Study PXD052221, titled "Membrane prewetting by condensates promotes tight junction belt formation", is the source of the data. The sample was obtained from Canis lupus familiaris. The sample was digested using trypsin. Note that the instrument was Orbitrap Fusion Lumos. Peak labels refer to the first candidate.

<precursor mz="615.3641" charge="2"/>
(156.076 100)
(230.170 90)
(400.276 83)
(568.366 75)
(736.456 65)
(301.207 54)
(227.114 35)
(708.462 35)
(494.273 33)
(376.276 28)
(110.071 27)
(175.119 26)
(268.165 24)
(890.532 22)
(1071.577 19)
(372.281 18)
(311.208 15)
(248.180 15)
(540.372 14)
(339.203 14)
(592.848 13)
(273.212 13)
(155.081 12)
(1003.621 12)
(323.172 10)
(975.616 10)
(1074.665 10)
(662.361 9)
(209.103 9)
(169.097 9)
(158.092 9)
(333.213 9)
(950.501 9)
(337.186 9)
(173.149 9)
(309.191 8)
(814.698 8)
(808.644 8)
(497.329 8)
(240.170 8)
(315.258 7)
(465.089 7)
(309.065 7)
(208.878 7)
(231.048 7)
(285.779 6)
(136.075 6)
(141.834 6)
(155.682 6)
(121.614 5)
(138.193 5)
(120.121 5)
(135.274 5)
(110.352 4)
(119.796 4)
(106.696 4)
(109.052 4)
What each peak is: y(1)+ +H at 156.076, y(2)+ +A at 227.114, y(5)+ +PGL at 494.273, y(7)+ +PA at 662.361, b(1)+ +[TMT6plex]-A at 301.207, b(2)+ +V at 400.276, b(3)+ +P at 497.329, b(4)+ +A at 568.366, b(6)+ +PA at 736.456, b(8)+ +PG at 890.532, b(9)+ +L at 1003.621, y(2)-H2O+ at 209.103, a(1)+ at 273.212, a(2)+ at 372.281, a(4)+ at 540.372, a(6)+ at 708.462, a(9)+ at 975.616, PG internal at 155.081, PA internal at 169.097, VPA internal at 268.165, PAPG internal at 323.172, PAPA internal at 337.186, APGL internal at 339.203, imm H at 110.071, cleaved tag at 230.170
ID: [TMT6plex]-AVPAPAPGLAH
How sure: secure, 99%
Modified residues: a TMT 6/10/11-plex tag on the N-terminus | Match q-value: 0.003 | Peptide ends: one end was not made by the enzyme